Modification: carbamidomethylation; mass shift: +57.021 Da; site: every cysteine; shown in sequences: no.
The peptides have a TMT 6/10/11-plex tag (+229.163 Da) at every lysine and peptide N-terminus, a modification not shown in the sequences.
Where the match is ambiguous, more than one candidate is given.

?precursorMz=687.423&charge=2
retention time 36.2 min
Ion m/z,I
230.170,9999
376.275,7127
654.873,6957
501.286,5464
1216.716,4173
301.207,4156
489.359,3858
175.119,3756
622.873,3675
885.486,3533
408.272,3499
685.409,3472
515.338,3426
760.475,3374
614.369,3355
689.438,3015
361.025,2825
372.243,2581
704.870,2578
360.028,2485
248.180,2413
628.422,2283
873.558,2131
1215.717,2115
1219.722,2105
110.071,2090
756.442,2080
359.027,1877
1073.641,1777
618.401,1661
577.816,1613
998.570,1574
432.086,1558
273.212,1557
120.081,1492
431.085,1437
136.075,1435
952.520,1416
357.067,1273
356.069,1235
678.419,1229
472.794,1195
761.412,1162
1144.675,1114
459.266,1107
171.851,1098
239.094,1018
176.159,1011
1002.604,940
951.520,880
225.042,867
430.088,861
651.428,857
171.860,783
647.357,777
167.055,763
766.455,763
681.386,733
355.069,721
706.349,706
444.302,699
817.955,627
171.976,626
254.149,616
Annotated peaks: 376.275 y_1, 489.359 y_2, 618.401 y_3, 689.438 y_4, 760.475 y_5, 873.558 y_6, 1002.604 y_7, 1073.641 y_8, 301.207 b_1, 372.243 b_2, 501.286 b_3, 614.369 b_4, 685.409 b_5, 756.442 b_6, 885.486 b_7, 998.570 b_8, 273.212 a_1, 678.419 p-H2O²⁺, 230.170 cleaved tag
Matches:
1) AAELAAEIK (0.99)
PTMs: only the fixed ones; Theoretical neutral mass: 1372.8332 Da; Intensity explained: 45%; Backbone bonds with an ion: 8 of 8; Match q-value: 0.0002; Measured neutral mass: 1372.831 Da; Order taken from the database: none

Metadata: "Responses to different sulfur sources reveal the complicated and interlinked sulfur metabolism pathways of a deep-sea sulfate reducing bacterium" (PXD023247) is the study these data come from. The sample was prepared from Oceanidesulfovibrio marinus. Sample conditions: run type: fraction series; strain: CS1; material: cells. Proteins were subjected to digestion with trypsin. Spectra were recorded on Q Exactive Plus using HCD fragmentation.